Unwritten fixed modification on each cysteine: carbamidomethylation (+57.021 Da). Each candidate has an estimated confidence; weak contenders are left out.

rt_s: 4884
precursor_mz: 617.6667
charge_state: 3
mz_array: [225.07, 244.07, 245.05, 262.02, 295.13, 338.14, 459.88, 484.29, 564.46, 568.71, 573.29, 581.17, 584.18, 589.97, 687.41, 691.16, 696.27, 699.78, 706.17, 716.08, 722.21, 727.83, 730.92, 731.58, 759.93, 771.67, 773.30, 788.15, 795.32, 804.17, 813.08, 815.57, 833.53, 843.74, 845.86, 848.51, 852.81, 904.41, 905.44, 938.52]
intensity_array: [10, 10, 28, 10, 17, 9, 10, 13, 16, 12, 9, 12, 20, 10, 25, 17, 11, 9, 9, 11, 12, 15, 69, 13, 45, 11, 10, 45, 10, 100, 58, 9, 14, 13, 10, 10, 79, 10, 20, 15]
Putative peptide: LRYVLTSLGEKLSNEE
Certainty: 90%
Alternatives: n/a
PTMs: none | Elemental formula: C81H135N21O28 | Theoretical neutral mass: 1849.9785 Da | Precursor mass error: -0.1 ppm | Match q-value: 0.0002 | Protein match: Myosin regulatory light chain cdc4 (cdc4, Q09196) | Location: 99-114 | Stretches of unproven order: L1-S7, E10-L12
Identified fragments: b15(2+) = 852.81, b13(2+) = 730.92, b14(2+) = 788.15, b12(2+) = 687.41, y8 = 905.44, b7 = 833.53, y7 = 848.51, y5-18 = 573.29, b7-18 = 815.57

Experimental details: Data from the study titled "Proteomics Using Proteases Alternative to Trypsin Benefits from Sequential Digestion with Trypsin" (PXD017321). Derived from Schizosaccharomyces pombe OY26. Sample conditions: strain: oy26; material: whole cell lysate; extract: in-gel digest with GluC. Peptides were produced with Glu-C as the protease. Acquisition: CID on LTQ Orbitrap Elite. Low-resolution MS/MS; allow 0.5 m/z on fragment masses.